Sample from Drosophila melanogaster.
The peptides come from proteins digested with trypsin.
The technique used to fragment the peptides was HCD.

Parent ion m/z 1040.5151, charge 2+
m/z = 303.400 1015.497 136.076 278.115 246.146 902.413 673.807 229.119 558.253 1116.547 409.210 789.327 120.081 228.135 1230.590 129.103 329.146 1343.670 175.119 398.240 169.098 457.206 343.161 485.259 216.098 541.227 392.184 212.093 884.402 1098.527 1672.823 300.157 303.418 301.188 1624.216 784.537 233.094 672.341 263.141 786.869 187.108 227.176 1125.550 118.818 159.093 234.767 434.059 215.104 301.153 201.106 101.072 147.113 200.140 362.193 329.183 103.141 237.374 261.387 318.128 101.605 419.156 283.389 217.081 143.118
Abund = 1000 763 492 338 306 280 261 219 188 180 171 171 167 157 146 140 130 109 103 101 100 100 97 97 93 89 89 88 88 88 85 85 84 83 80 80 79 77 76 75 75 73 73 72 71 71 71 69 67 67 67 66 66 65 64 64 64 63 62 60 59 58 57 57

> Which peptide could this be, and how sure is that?
KTDGEEELITNLNDVYNL
Confidence: very high, 99%
Next best: n/a

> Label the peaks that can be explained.
1015.497 b9; 136.076 Y immonium; 246.146 y2; 902.413 b8; 229.119 y2-NH3; 1116.547 b10; 409.210 y3; 789.327 b7; 228.135 y2-H2O; 1230.590 b11; 329.146 internal NDV; 1343.670 b12; 457.206 internal NLND; 343.161 internal LND; 485.259 internal EELI; 392.184 y3-NH3; 884.402 b8-H2O; 1098.527 b10-H2O; 672.341 b12^2; 786.869 b14^2; 329.183 internal ITN

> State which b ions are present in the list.
b7, b8, b9, b10, b11, b12 and b14.